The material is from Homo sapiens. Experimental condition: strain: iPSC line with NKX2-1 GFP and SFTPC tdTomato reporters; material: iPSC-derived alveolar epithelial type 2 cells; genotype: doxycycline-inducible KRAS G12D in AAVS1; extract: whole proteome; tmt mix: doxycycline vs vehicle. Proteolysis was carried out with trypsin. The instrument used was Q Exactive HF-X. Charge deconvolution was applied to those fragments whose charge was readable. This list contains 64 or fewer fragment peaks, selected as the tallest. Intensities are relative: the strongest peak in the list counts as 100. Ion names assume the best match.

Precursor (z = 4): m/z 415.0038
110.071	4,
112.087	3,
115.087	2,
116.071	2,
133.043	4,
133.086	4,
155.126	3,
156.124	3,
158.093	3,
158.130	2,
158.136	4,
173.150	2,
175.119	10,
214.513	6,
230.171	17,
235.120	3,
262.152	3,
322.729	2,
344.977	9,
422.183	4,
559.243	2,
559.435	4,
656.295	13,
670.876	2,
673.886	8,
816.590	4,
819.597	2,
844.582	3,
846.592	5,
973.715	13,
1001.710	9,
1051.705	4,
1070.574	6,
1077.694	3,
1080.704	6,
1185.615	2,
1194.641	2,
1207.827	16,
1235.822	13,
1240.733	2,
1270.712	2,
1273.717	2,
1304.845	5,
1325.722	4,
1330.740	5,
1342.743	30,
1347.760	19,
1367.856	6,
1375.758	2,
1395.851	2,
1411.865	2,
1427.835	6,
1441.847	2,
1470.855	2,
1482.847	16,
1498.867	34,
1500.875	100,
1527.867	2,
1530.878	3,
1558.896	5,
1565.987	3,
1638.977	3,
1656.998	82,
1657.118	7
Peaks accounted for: y1 at 175.119, y2 at 262.152, y3 at 422.183, y4 at 559.243, y5 at 656.295, y7 at 1070.574, b2 2+ at 322.729, b3 at 1001.710, b5 at 1235.822, b6 at 1395.851, y1-NH3 at 158.093, a1 at 559.435, a3 at 973.715, a5 at 1207.827, a6 at 1367.856, p at 1656.998, imm(H) at 110.071, imm(R-NH3) at 112.087, imm(C(cam)) at 133.043, tag ion at 230.171
Proposed sequence: [TMT6plex]-K[TMT6plex]GK[TMT6plex]PHC[Carbamidomethyl]SR, probability 99%
Elemental formula: C63[13C]12H128N19[15N]3O17S; Theoretical neutral mass: 1655.9862 Da; Intensity explained: 39%; Bonds covered: 7 of 7; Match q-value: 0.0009; Precursor neutral mass: 1655.986 Da; Residues whose order the peaks leave open: none